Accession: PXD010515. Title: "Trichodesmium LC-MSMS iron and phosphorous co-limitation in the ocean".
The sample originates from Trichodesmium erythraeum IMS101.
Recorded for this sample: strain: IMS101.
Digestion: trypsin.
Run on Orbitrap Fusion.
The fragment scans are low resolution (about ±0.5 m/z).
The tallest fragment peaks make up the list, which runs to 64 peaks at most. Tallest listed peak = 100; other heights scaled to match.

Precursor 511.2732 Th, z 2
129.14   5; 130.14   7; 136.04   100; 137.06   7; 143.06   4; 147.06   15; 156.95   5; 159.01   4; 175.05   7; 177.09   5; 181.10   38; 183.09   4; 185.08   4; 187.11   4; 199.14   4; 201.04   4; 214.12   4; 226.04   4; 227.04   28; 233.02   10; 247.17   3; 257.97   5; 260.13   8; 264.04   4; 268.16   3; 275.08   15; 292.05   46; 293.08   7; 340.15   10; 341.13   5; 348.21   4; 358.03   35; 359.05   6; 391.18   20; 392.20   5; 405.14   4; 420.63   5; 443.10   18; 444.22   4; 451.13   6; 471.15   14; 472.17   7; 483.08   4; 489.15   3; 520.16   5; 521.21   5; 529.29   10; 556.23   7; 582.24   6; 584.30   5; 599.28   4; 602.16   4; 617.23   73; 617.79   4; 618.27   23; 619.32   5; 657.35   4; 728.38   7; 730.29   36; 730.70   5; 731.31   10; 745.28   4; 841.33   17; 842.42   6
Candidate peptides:
1) YQIPEMLK - 99%
Calculated mass: 1020.5314 Da
Precursor error: +0.4 ppm
Explained intensity: 36%
Backbone bonds with an ion: 6 of 7
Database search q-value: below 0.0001
Protein: Short-chain dehydrogenase/reductase SDR (Tery_2914, Q110J2)
Residues: 126-133
Taxon: Trichodesmium erythraeum
Residues the ladder does not order: Y1-Q2
Ions assigned: 129.14 y1-H2O, 147.06 y1, 260.13 y2, 264.04 a2, 275.08 b2-NH3, 292.05 b2, 391.18 y3, 392.20 y3 iso1, 405.14 b3, 520.16 y4, 599.28 y5-H2O, 617.23 y5, 730.29 y6, 745.28 b6-NH3, 841.33 y7-NH3, 842.42 y7-NH3 iso1